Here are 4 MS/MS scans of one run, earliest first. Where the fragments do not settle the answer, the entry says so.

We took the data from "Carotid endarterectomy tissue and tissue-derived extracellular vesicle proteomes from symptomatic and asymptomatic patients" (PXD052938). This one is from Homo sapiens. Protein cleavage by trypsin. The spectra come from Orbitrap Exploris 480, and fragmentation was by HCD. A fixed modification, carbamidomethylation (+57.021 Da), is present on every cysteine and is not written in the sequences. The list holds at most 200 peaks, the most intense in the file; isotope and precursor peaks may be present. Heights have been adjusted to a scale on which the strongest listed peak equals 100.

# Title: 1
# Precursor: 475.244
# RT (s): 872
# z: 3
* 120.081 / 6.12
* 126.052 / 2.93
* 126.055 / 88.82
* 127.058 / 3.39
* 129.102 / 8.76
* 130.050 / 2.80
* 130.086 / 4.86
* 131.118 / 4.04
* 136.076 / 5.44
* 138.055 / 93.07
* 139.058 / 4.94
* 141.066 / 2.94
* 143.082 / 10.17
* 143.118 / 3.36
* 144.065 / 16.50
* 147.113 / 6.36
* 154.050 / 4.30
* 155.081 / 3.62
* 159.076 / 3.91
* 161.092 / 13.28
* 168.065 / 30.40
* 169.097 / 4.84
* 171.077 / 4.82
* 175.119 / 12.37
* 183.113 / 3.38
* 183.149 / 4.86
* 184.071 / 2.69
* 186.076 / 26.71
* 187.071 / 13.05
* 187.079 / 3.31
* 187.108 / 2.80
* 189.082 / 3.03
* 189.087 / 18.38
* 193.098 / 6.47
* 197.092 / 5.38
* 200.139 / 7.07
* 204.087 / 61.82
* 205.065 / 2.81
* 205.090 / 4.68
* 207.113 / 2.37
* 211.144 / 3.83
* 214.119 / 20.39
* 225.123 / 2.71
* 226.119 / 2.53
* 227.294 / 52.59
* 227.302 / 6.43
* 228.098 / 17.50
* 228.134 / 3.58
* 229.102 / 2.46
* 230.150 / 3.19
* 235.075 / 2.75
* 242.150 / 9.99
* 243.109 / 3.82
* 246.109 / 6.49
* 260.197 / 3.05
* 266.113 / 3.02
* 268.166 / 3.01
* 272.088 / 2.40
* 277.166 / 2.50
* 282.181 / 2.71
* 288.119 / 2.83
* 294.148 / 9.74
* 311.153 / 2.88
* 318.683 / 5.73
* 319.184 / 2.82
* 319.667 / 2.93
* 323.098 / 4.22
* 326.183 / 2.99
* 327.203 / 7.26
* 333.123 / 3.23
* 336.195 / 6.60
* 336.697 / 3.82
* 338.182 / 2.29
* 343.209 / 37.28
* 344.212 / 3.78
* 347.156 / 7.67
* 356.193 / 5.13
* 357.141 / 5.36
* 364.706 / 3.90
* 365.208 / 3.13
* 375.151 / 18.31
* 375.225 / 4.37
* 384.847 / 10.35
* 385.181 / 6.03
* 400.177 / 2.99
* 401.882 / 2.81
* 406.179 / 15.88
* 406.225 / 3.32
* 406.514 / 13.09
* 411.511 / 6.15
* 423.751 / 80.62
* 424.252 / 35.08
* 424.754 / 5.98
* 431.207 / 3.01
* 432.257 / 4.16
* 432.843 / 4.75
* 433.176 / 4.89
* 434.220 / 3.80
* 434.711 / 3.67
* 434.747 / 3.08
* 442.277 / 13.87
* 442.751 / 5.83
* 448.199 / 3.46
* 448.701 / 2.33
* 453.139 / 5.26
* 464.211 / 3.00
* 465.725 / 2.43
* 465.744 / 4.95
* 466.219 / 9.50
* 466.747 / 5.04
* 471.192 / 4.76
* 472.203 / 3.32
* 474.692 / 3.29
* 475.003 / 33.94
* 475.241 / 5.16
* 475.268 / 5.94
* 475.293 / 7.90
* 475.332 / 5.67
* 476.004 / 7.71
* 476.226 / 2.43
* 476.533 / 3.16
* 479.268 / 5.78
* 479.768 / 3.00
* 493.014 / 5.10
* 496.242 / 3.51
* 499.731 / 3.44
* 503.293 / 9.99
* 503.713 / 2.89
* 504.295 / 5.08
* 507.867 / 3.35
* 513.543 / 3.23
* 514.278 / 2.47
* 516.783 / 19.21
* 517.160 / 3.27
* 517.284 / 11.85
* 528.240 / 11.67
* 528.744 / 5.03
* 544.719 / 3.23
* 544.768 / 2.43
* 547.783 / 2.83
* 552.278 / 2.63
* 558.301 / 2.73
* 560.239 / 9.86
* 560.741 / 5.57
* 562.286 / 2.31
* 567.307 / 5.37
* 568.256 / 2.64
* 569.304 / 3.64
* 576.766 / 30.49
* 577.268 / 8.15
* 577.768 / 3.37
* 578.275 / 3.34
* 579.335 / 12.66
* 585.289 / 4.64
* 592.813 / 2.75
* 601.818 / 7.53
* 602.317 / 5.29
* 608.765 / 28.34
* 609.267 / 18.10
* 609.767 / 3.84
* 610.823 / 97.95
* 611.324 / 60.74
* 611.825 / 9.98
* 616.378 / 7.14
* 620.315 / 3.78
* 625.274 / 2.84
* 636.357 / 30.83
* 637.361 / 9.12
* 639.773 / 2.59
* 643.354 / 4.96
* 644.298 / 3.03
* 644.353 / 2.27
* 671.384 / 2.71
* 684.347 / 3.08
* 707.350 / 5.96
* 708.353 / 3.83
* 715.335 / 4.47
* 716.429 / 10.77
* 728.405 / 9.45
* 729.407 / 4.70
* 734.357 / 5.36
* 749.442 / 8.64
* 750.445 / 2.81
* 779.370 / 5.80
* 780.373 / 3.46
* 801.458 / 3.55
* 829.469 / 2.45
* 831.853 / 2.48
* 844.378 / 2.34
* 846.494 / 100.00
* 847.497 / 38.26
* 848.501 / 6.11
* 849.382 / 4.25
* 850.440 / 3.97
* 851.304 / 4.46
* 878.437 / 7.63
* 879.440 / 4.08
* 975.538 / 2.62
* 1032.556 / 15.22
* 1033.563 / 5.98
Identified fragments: y1 +R 175.119; y3 +PA 343.209; y4 +V 442.277; y5 +H 579.335; y6 +G 636.357; y6²⁺ 318.683; y7 +L 749.442; y7²⁺ 375.225; y8 +P 846.494; y8²⁺ 423.751; y10 +GE 1032.556; y10²⁺ 516.783; y11²⁺ +T 567.307; b2 +ST 189.087; b3 +G 246.109; b4 +E 375.151; b6 +PL 585.289; b8 +GH 779.370; b9 +V 878.437; y9-H2O²⁺ 479.268; b2-H2O 171.077; b3-H2O 228.098; b4-H2O 357.141; a2 161.092; a4 347.156; a9 850.440; HexNAc fragment oxonium 138.055; HexNAc fragment oxonium 144.065; HexNAc-2H2O oxonium 168.065; HexNAc-H2O oxonium 186.076; HexNAc oxonium 204.087; Y0²⁺ 610.823; parent³⁺ 475.241; int TG-H2O 141.066; int TG 159.076; int PA 169.097; int PL-CO 183.149; int GE 187.071; int PL 211.144; int PLG 268.166; int TGE 288.119; int PLGHV 504.295; HexNAc fragment oxonium+i 139.058; HexNAc-H2O oxonium+i 187.079; HexNAc oxonium+i 205.090; b3-H2O+i 229.102; y6²⁺+i 319.184; y3+i 344.212; y8²⁺+i 424.252; y8²⁺+2i 424.754; y9-H2O²⁺+i 479.768; y10²⁺+i 517.284; Y0²⁺+i 611.324; Y0²⁺+2i 611.825; y6+i 637.361; y7+i 750.445; b8+i 780.373; y8+i 847.497; y8+2i 848.501; b9+i 879.440; y10+i 1033.563
Peptide candidates: {"STGEPLGHVPAR, carrying O-linked sugar of composition HexNAc1 (+203.079 Da) at an undetermined site": "90%"}
Precursor neutral mass: 1422.710 Da

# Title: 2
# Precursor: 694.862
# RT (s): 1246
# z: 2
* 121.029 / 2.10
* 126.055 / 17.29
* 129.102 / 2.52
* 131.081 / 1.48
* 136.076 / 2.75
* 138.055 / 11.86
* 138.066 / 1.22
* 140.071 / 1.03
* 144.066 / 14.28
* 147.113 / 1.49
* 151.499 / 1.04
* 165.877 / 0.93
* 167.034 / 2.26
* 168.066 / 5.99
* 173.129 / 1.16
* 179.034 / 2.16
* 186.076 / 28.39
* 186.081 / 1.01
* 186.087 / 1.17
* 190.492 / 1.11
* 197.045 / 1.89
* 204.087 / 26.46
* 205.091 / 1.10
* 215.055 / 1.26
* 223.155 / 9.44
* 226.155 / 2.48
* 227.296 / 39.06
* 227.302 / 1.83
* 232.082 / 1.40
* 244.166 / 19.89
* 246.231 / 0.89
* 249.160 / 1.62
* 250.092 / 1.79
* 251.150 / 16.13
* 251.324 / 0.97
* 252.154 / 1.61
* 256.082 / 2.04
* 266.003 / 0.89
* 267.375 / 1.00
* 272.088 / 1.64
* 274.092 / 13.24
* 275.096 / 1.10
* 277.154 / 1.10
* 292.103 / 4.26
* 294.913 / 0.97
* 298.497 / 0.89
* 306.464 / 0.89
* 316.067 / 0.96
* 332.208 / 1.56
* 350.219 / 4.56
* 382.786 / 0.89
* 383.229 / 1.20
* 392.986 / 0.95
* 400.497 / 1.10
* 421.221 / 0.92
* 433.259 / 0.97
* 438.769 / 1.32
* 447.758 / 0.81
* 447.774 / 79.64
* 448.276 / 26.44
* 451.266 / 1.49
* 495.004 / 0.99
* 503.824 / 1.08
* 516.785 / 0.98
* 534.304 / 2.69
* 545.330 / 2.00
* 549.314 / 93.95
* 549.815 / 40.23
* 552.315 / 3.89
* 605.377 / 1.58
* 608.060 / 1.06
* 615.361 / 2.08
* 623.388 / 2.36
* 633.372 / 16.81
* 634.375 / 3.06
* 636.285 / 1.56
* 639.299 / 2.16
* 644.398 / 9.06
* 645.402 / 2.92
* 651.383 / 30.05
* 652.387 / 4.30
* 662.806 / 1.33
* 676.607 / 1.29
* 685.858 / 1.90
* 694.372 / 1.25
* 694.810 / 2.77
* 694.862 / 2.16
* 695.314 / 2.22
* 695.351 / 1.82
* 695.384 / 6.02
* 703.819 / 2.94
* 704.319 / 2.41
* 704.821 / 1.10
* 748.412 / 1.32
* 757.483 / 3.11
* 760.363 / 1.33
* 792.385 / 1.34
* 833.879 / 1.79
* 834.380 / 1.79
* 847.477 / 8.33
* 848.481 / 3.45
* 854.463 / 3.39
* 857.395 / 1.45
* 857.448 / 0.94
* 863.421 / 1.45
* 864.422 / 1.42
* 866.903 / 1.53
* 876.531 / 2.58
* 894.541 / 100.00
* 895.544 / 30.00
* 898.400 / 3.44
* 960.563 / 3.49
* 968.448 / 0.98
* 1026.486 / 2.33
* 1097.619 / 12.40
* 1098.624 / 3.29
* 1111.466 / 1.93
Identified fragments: y1 +K 147.113; y2 +P 244.166; y5 +TTV 545.330; y6 +V 644.398; y7 +L 757.483; b2 +HL 251.150; b3 +V 350.219; b4 +T 451.266; b5 +T 552.315; b6 +V 651.383; y1-H2O 129.102; y2-H2O 226.155; b3-H2O 332.208; b5-H2O 534.304; b6-H2O 633.372; a2 223.155; a6 623.388; HexNAc fragment oxonium 138.055; HexNAc fragment oxonium 144.066; HexNAc-2H2O oxonium 168.066; HexNAc-H2O oxonium 186.076; HexNAc oxonium 204.087; NeuAc-H2O oxonium 274.092; NeuAc oxonium 292.103; Y0²⁺ 447.774; Y1²⁺ 549.314; Y0 894.541; Y1 1097.619; parent²⁺ 694.862; HexNAc oxonium+i 205.091; b2+i 252.154; NeuAc-H2O oxonium+i 275.096; Y0²⁺+i 448.276; Y1²⁺+i 549.815; b6-H2O+i 634.375; y6+i 645.402; b6+i 652.387; Y0+i 895.544; Y1+i 1098.624
Peptide candidates: {"HLVTTVPK + O-linked sugar of composition HexNAc1NeuAc1 (+494.175 Da) (site open)": "90%"}
Precursor neutral mass: 1387.709 Da

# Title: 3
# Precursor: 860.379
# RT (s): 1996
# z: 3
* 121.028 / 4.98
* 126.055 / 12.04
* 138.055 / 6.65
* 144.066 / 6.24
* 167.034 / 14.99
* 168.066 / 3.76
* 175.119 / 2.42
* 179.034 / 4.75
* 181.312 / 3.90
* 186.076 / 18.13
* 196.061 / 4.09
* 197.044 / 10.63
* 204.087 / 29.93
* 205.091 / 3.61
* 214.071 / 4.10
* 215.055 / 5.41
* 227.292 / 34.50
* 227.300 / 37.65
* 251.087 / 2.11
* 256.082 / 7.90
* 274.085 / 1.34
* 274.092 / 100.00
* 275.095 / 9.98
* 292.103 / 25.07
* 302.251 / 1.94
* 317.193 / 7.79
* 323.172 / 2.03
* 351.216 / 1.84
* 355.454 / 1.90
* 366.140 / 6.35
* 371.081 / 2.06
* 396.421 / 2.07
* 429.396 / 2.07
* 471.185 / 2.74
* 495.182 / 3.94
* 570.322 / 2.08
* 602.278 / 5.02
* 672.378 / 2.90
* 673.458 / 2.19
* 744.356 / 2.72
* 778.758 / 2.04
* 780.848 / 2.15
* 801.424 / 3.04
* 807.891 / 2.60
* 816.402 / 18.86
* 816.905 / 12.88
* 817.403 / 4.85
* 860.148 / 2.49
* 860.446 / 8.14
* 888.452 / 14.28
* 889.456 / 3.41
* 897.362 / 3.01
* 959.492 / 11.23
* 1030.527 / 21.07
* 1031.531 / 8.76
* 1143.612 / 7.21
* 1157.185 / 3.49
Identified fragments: y1 +R 175.119; y3 +AA 317.193; y6 +QQV 672.378; y7 +E 801.424; y8 +S 888.452; y9 +A 959.492; y10 +A 1030.527; y11 +I 1143.612; b6 602.278; b8 +AA 744.356; b5-H2O 471.185; HexNAc fragment oxonium 138.055; HexNAc fragment oxonium 144.066; HexNAc-2H2O oxonium 168.066; HexNAc-H2O oxonium 186.076; HexNAc oxonium 204.087; NeuAc-H2O oxonium 274.092; NeuAc oxonium 292.103; HexHexNAc oxonium 366.140; Y0²⁺ 816.402; HexNAc oxonium+i 205.091; NeuAc-H2O oxonium+i 275.095; Y0²⁺+i 816.905; Y0²⁺+2i 817.403; y8+i 889.456; y10+i 1031.531
Peptide candidates: {"GQDSTIAASEQQVAAR with O-linked sugar of composition HexNAc1Hex1NeuAc2 (+947.323 Da); the site is not settled": "90%"}
Precursor neutral mass: 2578.115 Da

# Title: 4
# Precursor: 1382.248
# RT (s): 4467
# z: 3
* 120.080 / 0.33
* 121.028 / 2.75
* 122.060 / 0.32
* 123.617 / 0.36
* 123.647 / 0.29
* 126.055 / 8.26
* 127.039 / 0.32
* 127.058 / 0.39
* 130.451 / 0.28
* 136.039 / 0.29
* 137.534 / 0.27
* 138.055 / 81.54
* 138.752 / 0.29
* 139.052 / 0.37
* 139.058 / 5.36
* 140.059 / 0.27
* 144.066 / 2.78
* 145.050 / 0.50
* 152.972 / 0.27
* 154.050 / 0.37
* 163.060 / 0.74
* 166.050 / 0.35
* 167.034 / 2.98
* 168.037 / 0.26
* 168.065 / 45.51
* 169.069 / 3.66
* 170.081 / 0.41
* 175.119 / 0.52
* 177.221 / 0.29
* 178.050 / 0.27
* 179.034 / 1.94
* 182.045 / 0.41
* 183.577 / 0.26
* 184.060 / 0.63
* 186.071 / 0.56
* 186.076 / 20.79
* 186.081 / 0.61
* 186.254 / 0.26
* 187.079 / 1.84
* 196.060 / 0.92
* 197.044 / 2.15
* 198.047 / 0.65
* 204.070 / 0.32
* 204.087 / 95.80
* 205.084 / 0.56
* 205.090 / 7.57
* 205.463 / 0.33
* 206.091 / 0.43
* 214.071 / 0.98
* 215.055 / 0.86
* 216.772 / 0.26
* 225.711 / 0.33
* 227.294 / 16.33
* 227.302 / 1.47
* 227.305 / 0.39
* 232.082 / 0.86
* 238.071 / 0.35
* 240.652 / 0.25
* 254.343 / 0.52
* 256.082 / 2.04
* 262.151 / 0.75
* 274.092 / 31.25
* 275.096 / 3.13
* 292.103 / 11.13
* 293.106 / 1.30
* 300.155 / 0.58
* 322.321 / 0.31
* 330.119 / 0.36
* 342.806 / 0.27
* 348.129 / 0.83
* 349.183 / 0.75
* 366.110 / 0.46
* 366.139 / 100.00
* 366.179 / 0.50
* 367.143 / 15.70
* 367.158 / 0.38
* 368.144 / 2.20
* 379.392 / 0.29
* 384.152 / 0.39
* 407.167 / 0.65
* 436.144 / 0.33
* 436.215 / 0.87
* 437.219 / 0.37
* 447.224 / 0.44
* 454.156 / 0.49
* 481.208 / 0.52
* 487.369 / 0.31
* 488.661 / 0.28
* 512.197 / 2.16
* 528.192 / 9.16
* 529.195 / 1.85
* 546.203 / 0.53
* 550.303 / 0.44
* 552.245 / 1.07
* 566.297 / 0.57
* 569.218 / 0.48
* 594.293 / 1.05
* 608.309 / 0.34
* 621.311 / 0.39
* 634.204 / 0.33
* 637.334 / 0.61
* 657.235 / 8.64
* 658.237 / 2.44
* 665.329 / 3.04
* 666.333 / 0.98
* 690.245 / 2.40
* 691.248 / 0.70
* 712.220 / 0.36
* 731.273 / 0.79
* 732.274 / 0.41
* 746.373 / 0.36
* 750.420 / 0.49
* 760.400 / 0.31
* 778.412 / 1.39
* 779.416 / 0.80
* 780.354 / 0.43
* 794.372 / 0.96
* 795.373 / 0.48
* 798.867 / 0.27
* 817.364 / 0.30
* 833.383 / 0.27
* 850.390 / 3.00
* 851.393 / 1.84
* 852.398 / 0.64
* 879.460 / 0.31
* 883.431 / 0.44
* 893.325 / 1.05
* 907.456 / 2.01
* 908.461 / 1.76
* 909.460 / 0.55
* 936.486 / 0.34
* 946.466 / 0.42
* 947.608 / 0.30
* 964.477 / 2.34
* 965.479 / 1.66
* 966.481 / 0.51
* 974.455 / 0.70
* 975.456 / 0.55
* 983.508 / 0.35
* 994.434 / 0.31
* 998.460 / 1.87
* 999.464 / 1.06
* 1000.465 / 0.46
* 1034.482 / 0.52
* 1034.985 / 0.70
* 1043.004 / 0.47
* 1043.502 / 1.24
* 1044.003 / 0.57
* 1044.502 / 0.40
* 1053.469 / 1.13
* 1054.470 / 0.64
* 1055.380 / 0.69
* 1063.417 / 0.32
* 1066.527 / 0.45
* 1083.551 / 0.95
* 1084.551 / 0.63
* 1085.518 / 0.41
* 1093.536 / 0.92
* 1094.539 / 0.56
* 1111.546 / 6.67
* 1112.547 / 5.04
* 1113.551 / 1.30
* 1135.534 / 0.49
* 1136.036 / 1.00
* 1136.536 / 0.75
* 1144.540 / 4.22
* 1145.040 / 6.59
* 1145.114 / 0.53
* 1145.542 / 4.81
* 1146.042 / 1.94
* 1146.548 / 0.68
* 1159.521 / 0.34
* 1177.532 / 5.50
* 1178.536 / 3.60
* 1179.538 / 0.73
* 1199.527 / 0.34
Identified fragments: no assignments
Peptide candidates: unknown
Precursor neutral mass: 4143.722 Da